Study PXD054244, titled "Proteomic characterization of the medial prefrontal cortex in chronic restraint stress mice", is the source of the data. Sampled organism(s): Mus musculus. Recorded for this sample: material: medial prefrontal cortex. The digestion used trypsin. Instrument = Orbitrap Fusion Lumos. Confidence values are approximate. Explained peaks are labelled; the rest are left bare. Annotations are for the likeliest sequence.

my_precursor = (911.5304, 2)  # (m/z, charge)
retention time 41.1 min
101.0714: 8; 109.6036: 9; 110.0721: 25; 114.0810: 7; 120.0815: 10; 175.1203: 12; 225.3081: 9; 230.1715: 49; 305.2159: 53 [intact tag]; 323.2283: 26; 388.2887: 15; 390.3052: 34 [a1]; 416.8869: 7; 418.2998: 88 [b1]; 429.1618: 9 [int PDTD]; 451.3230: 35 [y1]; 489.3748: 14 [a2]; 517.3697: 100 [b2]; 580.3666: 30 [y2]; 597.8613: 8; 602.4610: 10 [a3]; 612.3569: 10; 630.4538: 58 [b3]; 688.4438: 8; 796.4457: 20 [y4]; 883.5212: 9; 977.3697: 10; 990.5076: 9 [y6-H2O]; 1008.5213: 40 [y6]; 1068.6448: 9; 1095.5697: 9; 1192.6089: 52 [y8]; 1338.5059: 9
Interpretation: [+304.2071]-LVLPSPDTDEK[+304.2071]
Estimated confidence: confident, 99%
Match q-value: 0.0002
Protein match: Stalled ribosome sensor GCN1 (Gcn1, E9PVA8)
Location: 1111-1121